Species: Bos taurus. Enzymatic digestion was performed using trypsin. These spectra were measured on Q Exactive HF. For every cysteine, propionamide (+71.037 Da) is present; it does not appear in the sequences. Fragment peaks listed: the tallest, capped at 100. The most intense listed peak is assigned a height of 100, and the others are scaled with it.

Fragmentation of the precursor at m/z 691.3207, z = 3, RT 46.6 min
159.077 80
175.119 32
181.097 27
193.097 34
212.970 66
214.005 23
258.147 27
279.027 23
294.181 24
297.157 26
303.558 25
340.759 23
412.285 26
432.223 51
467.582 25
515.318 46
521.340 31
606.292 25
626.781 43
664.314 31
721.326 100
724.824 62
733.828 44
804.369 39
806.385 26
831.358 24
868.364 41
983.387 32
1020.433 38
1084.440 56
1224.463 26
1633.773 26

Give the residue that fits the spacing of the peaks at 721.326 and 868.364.
The gap is 147.038, which matches methionine (M) with oxidation, residue mass 147.035.

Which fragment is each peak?
y1: 175.119
y3: 432.223
y5: 664.314
y6: 721.326
y7: 868.364
y8: 983.387
y9: 1084.440
y13 2+: 733.828
b2: 159.077
b3: 258.147
b6: 606.292
y7-CH4SO: 804.369
y13-H2O 2+: 724.824
b4-H2O: 297.157

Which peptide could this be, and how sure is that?
SAVGYQPTLATDM(+15.99)GTMQER
ID confidence: very strong, 99%
Other contenders: nothing close